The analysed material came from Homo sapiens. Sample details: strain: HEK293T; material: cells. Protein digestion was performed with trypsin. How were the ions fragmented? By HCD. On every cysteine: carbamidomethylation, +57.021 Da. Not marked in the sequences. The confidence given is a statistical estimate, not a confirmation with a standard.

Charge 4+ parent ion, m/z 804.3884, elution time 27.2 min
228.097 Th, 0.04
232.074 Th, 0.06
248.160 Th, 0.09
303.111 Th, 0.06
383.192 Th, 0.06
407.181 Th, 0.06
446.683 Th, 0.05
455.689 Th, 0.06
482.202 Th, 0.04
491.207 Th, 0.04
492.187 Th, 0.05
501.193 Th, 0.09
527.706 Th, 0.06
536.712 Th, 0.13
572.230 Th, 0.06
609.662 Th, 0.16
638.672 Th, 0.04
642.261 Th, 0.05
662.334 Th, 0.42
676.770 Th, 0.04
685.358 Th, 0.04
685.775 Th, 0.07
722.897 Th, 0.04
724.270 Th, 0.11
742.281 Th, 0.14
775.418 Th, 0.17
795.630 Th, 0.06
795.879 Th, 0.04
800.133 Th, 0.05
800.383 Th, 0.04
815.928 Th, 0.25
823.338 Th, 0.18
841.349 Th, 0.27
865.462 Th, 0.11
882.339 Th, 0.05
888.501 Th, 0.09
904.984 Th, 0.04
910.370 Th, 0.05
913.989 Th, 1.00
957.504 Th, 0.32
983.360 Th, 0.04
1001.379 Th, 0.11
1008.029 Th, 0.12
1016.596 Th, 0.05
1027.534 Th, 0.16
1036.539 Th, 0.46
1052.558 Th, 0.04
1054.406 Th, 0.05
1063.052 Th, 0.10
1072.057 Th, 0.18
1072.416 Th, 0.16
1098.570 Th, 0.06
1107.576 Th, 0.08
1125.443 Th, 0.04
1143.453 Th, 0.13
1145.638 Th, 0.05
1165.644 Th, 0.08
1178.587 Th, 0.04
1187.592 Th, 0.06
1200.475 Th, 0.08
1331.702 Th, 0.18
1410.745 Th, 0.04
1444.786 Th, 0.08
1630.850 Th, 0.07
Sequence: EMEHNTVCAAGTSPVGEIGEEKILPTSETK
Match confidence: confident
Alternatives: none found
Chemical formula: C134H220N36O51S2 | Theoretical neutral mass: 3213.5170 Da | Matched intensity: 90% | Protein match: Protein SON (SON, P18583) | Protein positions: 1544-1573
Fragment annotation:
- 913.989: y17++
- 1036.539: y20++
- 662.334: y6+
- 957.504: y18++
- 841.349: b7+
- 815.928: y15++
- 1072.057: y21++
- 823.338: b7-H2O+
- 1331.702: y12+
- 775.418: y7+
- 1072.416: b9+
- 609.662: y17+++
- 1027.534: y20-H2O++
- 742.281: b6+
- 536.712: b9++
- 1143.453: b10+
- 1008.029: y19++
- 724.270: b6-H2O+
- 1001.379: b8+
- 865.462: y16++
- 1063.052: y21-H2O++
- 501.193: b8++
- 888.501: y8+
- 248.160: y2+
- 1107.576: y22++
- 1444.786: y13+
- 1200.475: b11+
- 1630.850: y15+
- 685.775: b13-H2O++
- 303.111: internal CAA
- 232.074: internal CA
- 1098.570: y22-H2O++
- 1187.592: y23++
- 572.230: b10++
- 383.192: internal PVGE
- 527.706: b9-H2O++
- 1145.638: y10+
- 1016.596: y9+
- 800.133: prec-NH3++++
- 1054.406: b9-H2O+
- 492.187: b8-H2O++
- 642.261: b12-H2O++
- 1178.587: y23-H2O++
- 638.672: y18+++
- 904.984: y17-H2O++
- 482.202: internal EHNT
- 983.360: b8-H2O+
- 722.897: y13++
- 800.383: prec-NH3++++ isotope
- 1125.443: b10-H2O+